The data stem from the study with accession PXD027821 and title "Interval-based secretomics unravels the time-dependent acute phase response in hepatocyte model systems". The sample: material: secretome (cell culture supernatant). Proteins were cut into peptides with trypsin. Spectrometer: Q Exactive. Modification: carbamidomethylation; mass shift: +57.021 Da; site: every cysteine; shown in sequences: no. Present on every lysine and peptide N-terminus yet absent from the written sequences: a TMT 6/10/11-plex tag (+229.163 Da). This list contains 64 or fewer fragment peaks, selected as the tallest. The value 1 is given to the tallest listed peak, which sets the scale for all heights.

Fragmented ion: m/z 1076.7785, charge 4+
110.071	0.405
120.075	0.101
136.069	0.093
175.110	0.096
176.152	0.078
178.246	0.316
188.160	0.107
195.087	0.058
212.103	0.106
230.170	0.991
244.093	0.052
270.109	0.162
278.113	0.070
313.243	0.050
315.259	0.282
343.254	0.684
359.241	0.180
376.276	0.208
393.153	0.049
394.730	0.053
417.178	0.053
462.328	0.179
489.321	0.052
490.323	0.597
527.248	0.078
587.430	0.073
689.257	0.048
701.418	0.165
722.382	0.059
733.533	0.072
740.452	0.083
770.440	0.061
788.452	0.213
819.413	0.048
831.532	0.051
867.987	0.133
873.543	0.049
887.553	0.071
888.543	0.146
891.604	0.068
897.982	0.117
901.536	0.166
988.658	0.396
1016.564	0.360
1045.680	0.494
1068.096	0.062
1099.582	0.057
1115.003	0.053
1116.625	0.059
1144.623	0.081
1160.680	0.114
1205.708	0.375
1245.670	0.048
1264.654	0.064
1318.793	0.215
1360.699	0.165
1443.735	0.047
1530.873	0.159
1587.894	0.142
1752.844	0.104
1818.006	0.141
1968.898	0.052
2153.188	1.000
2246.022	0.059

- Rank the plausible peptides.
  LFPNSLDQTDM(ox)HGDSEYNIM(ox)FGPDICGPGTKK
ID confidence: high

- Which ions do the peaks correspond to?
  [(230.170, "intact tag"), (343.254, "b1"), (490.323, "b2"), (1045.680, "y6"), (110.071, "immonium H"), (988.658, "y5"), (1205.708, "y7"), (1016.564, "b7"), (315.259, "a1"), (1318.793, "y8"), (788.452, "b5"), (376.276, "y1"), (462.328, "a2"), (901.536, "b6"), (701.418, "b4"), (1360.699, "b10"), (270.109, "int(GPD)"), (1530.873, "y10"), (1587.894, "y11"), (1818.006, "y13-CH4SO"), (867.987, "y12++"), (212.103, "int(PN)"), (1752.844, "b14-CH4SO"), (1144.623, "b8"), (527.248, "int(PNSLD)"), (733.533, "y2"), (278.113, "int(YN)"), (891.604, "y4"), (770.440, "b5-H2O"), (2246.022, "b18-CH4SO"), (1116.625, "a8"), (195.087, "int(HG)"), (417.178, "int(FGPD)"), (244.093, "int(DQ)"), (873.543, "a6"), (1245.670, "b9"), (1443.735, "b11-CH4SO")]

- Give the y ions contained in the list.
  y1, y2, y4, y5, y6, y7, y8, y10, y11 and y12.